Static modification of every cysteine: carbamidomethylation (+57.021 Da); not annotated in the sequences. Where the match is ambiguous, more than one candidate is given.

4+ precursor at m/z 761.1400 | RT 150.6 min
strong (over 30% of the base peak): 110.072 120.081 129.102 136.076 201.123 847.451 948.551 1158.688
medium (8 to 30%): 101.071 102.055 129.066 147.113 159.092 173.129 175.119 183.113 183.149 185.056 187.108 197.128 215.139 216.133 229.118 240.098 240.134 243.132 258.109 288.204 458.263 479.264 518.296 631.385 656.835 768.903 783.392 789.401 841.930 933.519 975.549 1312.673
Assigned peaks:
175.12 y_1
288.20 y_2
518.30 y_4
631.39 y_5
847.45 y_7
975.55 y_8
1312.67 y_11
656.84 y_11(2+)
841.93 y_14(2+)
216.13 b_2
458.26 b_4
789.40 b_7
479.26 y_8-H2O(2+)
768.90 y_13-NH3(2+)
101.07 immonium Q
102.06 immonium E
136.08 immonium Y
Interpretation: SKELTTEIDNNIEQISSYKSEITELR picked at isotope +1
Confidence in the match: fairly confident
Next best: none in contention
Modifications: none
Elemental formula: C129H214N34O50
Theoretical neutral mass: 3039.5248 Da
Bond coverage: 11 of 25
Species: Homo sapiens
Measured neutral mass: 3040.531 Da (M+1 peak)
Stretches of unproven order: S1-K2, E3-L4, T5-E7, I8-I12, E13-I15, S16-Y18, S20-E21, T23-E24

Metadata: Sample species: Homo sapiens. The sample: material: fibroblast cells; treatment: interleukin 1-beta; extract: nuclear protein fraction; method: data-dependent LC-MS/MS, Q Exactive, label-free. Proteins were cut into peptides with trypsin. MS2 fragmentation method: HCD.